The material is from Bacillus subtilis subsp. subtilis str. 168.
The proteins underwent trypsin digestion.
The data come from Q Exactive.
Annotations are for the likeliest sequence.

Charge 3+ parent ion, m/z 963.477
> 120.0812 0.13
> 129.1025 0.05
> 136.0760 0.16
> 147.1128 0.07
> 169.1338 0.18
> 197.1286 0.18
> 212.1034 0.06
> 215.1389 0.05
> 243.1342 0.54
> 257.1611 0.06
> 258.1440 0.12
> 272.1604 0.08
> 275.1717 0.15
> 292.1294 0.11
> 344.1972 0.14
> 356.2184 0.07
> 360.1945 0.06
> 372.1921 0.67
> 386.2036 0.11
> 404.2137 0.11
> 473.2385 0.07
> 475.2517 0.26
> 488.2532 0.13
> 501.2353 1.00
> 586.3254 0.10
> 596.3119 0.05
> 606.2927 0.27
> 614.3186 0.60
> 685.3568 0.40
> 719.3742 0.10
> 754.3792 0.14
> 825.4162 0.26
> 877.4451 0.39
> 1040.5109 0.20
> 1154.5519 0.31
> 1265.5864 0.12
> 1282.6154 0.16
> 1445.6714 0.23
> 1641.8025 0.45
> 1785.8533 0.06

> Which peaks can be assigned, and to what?
y1+ = 147.1128, y2+ = 275.1717, y3+ = 404.2137, y4+ = 475.2517, y5+ = 606.2927, y6+ = 719.3742, y6++ = 360.1945, y8+ = 877.4451, y9+ = 1040.5109, y10+ = 1154.5519, y11+ = 1282.6154, y12+ = 1445.6714, y14+ = 1641.8025, y16+ = 1785.8533, b3+ = 372.1921, b4+ = 501.2353, b5+ = 614.3186, b6+ = 685.3568, y1-H2O+ = 129.1025, y2-H2O+ = 257.1611, y2-NH3+ = 258.1440, y3-H2O+ = 386.2036, y11-NH3+ = 1265.5864, b5-H2O+ = 596.3119, b7-H2O+ = 754.3792, b8-H2O+ = 825.4162, a3+ = 344.1972, a4+ = 473.2385, a5+ = 586.3254, internal PV-CO = 169.1338, internal PV = 197.1286, internal TI = 215.1389, internal LE = 243.1342, internal IAS = 272.1604, internal YQ = 292.1294, internal LEI = 356.2184, internal PVYQ = 488.2532, F immonium = 120.0812, Y immonium = 136.0760

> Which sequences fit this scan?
{"(pyro)-QFLEIASALFGSPVYQNYGTIMAEQK": 0.99}